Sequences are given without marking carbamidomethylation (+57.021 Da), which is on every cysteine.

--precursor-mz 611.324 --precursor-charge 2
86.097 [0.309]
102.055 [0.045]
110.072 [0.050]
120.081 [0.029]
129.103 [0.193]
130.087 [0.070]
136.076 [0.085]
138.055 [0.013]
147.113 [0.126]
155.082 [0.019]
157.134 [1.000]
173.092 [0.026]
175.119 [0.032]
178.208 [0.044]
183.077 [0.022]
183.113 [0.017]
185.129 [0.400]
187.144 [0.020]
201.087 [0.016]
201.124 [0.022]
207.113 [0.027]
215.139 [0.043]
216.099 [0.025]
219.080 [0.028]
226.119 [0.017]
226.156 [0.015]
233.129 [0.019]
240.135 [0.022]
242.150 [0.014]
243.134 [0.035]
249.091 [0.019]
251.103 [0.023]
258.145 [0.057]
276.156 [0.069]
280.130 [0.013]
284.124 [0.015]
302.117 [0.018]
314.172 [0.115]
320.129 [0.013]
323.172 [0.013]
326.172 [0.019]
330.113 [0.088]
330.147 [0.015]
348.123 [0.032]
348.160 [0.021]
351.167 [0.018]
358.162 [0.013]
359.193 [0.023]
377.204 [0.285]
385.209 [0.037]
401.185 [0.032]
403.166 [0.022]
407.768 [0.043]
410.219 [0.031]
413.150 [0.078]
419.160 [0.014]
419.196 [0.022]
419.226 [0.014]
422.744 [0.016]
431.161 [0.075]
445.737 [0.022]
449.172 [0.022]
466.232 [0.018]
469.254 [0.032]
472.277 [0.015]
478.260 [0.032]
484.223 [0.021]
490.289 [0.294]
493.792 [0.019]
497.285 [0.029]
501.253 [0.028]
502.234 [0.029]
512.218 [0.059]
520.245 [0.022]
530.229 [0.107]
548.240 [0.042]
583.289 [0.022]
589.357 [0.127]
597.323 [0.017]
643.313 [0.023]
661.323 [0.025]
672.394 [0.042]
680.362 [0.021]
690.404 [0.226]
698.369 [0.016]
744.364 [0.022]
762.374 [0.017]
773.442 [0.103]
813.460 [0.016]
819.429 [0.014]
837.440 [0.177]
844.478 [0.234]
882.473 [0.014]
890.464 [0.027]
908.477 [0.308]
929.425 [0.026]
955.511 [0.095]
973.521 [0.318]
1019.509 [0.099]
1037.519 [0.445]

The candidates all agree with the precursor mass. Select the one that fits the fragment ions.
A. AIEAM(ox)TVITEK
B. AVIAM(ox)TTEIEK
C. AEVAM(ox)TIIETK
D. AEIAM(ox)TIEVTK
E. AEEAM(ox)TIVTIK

The answer is A, AIEAM(ox)TVITEK. The matched b and y ions number 13 for A, 2 for B, 4 for C, 9 for D and 2 for E.

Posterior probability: 0.99
Fragment assignments: 86.10 Imm-L/I; 102.06 Imm-E; 129.10 y1-H2O; 130.09 y1-NH3; 147.11 y1; 157.13 a2; 173.09 int EA-CO; 183.08 int EA-H2O; 183.11 int TV-H2O; 185.13 b2; 187.14 int IT-CO; 201.09 int EA; 201.12 int TV; 215.14 int IT; 219.08 int AM(ox); 243.13 int IE; 249.09 int M(ox)T; 258.15 y2-H2O; 276.16 y2; 302.12 int AM(ox)T-H2O; 314.17 b3; 320.13 int AM(ox)T; 330.11 int EAM(ox)-H2O; 330.15 int M(ox)TV-H2O; 348.12 int EAM(ox); 348.16 int M(ox)TV; 359.19 y3-H2O; 377.20 y3; 385.21 b4; 410.22 y7-H2O(2+); 419.20 int AM(ox)TV; 419.23 y7(2+); 445.74 y8-H2O(2+); 449.17 int EAM(ox)T; 472.28 y4-H2O; 490.29 y4; 589.36 y5; 672.39 y6-H2O; 690.40 y6; 773.44 y7-CH4SO; 819.43 y7-H2O; 837.44 y7; 844.48 y8-CH4SO; 890.46 y8-H2O; 908.48 y8; 973.52 y9-CH4SO; 1019.51 y9-H2O; 1037.52 y9